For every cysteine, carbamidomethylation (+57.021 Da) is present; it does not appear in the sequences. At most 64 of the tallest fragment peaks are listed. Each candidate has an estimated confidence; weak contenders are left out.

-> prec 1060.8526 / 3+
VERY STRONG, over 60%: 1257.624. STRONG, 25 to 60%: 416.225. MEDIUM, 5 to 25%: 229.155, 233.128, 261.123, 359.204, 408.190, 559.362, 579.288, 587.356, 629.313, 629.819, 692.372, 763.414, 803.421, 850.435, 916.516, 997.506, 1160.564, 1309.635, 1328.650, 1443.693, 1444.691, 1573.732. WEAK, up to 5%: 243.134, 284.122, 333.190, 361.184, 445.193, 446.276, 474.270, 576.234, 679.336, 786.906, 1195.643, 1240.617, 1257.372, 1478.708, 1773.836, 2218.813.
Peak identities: y3 +PSR (359.20), y4 +G (416.23), y5 +Y (579.29), y6 +L (692.37), y7 +A (763.41), y8 +S (850.44), y9 +F (997.51), y10 +Y (1160.56), y11 +P (1257.62), y11²⁺ (629.31), y12 +A (1328.65), y13 +D (1443.69), b4 (361.18), b5 +L (474.27), b6 +L (587.36), b8 +SE (803.42), b9 +I (916.52), b12 +YDD (1309.64), y11-NH3 (1240.62), a4 (333.19), a5 (446.28), a6 (559.36), PY-CO internal (233.13), EI internal (243.13), PY internal (261.12), DAP internal (284.12), PYF internal (408.19), SLED internal (445.19), y11²⁺+i (629.82), y13+i (1444.69)
Leading candidate: FGGVLLSEIYDDVSLEDAPYFSALYGPSR, 99%
Chemical formula: C147H214N32O47
Bond coverage: 17 of 28
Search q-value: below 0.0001
Protein: Chromosome partition protein MukB (mukB, Q8XDG0)
Position in protein: 681-709
Stretches of unproven order: F1-V4, S7-E8, Y10-D12, V13-E16, P27-R29

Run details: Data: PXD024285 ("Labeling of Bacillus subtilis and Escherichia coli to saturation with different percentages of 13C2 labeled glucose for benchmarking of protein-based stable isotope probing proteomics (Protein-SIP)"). Species listed for the study: Escherichia coli and Bacillus subtilis subsp. subtilis 6051-HGW. Recorded for this sample: strain: K12; material: cells; medium: M9 minimal medium with glucose; treatment: glucose-2-13C labeling; dose: 0% 13C2 glucose (natural abundance). Digestion protease: trypsin. Instrument and fragmentation method: Q Exactive Plus, HCD.